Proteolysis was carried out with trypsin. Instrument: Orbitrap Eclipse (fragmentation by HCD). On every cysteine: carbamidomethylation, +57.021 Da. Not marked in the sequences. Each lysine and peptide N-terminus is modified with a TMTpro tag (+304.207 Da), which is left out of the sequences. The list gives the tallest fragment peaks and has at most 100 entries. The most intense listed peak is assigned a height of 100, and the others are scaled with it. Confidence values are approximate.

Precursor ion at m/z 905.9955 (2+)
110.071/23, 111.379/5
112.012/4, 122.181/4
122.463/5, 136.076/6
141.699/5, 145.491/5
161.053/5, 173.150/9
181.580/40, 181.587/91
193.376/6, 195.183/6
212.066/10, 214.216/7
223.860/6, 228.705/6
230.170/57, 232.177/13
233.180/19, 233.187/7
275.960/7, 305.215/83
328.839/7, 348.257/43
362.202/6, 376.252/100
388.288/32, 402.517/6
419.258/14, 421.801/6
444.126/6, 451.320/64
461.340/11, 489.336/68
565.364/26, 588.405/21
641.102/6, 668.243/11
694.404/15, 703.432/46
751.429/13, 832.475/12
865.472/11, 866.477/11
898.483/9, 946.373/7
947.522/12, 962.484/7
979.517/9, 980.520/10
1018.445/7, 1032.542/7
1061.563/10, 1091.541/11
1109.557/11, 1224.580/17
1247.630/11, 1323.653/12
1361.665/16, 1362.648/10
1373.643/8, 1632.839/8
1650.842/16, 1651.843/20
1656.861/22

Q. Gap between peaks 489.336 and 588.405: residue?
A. The spacing comes out at 99.069. That corresponds to valine (V), residue mass 99.068.

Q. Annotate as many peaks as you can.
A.
- y1 +K, 451.320
- y2 +N, 565.364
- y3 +E, 694.404
- y4 +G, 751.429
- y5 +N, 865.472
- y6 +N, 979.517
- b1 +A, 376.252
- b2 +L, 489.336
- b3 +V, 588.405
- b4 +D, 703.432
- b5 +E, 832.475
- y6-17, 962.484
- y7-17, 1091.541
- a1, 348.257
- a2, 461.340
- cleaved tag, 305.215
- y5 13C, 866.477
- y6 13C, 980.520

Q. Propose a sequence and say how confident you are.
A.
* ALVDENNGENK - 99%

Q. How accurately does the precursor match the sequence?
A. The mass error is +2.6 ppm, as the calculated m/z is 905.9932.

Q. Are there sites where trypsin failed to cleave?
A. Zero.

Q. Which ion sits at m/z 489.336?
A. Ion b2 is the peak at m/z 489.336: the first 2 residues (AL), charge 1+.